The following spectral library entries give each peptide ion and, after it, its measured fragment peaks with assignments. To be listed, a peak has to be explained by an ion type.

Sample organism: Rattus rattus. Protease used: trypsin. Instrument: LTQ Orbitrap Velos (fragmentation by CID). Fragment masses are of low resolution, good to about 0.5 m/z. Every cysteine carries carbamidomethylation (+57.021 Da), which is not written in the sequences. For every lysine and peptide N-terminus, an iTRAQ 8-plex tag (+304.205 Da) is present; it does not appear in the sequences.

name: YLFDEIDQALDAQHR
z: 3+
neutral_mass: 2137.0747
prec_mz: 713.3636
mz: [312.24,313.58,370.46,440.36,468.30,469.43,511.30,512.30,527.31,581.38,582.36,609.39,626.37,627.34,648.52,728.51,729.52,739.48,740.52,810.52,811.50,836.24,843.50,844.57,938.55,939.59,972.59,973.59,982.72,1036.53,1053.61,1054.56,1085.63,1086.67,1200.61,1201.69,1399.69,1400.75]
intensity: [14,8,7,27,41,11,71,16,8,46,11,7,99,23,7,36,13,100,35,68,23,9,40,17,20,11,97,36,11,8,33,16,38,17,27,14,10,6]
assignment: ["y2+","y8+++ or y5++","y6++","y3+ or a1+","b1+","b1+ 13C","y4+","y4+ 13C","y9++","b2+","b2+ 13C","y5-NH3+","y5+","y5+ 13C","y11++","b3+","b3+ 13C","y6+","y6+ 13C","y7+","y7+ 13C","y14++","b4+","b4+ 13C","y8+","y8+ 13C","b5+","b5+ 13C","b14++","y9-NH3+","y9+","y9+ 13C","b6+","b6+ 13C","b7+","b7+ 13C","b9+","b9+ 13C"]
Conf.: firm

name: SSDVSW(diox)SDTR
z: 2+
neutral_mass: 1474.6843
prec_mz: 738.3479
mz: [276.36,392.42,576.34,594.36,595.28,679.24,680.27,693.31,694.32,780.29,783.18,784.19,882.19,883.20,997.28,998.24,1084.08,1085.14,1086.08,1182.26,1200.16]
intensity: [100,8,8,56,11,17,6,20,10,6,15,5,55,24,7,8,15,15,7,7,58]
assignment: ["y2+","y6++ or b1+","b3-H2O+","b3+","b3+ 13C","y5-NH3+","y5-NH3+ 13C","b4+","b4+ 13C","b5+","y6+","y6+ 13C","y7+","y7+ 13C","y8+","b6+","y9+","b7+","b7+ 13C","b8-H2O+","b8+"]
Conf.: good